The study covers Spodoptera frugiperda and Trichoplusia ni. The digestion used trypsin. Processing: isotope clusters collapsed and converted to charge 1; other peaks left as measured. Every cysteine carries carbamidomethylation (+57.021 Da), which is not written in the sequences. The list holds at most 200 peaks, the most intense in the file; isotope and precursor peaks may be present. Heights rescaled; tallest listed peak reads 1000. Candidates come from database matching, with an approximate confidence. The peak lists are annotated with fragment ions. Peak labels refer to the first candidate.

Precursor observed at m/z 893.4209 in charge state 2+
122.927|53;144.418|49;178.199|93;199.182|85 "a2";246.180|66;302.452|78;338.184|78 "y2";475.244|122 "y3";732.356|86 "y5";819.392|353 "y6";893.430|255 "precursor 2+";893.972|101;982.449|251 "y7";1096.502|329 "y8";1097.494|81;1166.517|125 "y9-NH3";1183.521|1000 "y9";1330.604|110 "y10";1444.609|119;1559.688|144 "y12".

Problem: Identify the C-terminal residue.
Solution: Arginine (R)

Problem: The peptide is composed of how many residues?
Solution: The peptide is 14 residues long.

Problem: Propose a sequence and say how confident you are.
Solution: LLDNFSNYSAWHYR - 99%

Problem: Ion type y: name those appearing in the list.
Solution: y2, y3, y5, y6, y7, y8, y9, y10 and y12.

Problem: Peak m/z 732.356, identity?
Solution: mz=732.356; ion=y5; description=the last 5 residues (AWHYR), charge 1+

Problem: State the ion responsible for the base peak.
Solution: The m/z 1183.521 peak is y9, meaning the last 9 residues (SNYSAWHYR), charge 1+.